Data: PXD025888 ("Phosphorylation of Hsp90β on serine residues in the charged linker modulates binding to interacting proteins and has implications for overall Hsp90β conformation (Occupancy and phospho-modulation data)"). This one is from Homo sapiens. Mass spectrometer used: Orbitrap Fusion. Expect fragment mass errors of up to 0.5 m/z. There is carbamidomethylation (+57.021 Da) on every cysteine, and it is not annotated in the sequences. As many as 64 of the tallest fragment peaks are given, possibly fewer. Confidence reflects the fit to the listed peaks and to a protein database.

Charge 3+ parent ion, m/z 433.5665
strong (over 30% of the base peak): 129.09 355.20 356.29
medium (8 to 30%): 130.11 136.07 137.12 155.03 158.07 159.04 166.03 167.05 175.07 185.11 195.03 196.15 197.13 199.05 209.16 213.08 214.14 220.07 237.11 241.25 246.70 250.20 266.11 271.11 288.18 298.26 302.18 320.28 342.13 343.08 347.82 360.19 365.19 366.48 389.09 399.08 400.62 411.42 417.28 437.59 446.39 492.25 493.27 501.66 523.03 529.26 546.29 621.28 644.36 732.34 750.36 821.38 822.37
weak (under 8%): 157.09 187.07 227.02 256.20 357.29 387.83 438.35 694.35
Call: VHQIAEEHGLR[Label:13C(6)15N(4)]
Confidence: 0.99
Mods: a heavy SILAC label on R11; Monoisotopic mass: 1297.6767 Da; Mass error: +0.8 ppm; Bond coverage: 9 of 10; Protein match: DNA-binding protein SMUBP-2 (IGHMBP2, P38935); Organism: Homo sapiens; Observed mass: 1297.678 Da
Annotated peaks:
- y3, 355.20
- b2, 237.11
- y1, 185.11
- y7, 821.38
- y4, 492.25
- a2, 209.16
- b3, 365.19
- y2, 298.26
- y7++, 411.42
- y4 13C, 493.27
- y5, 621.28
- y6, 750.36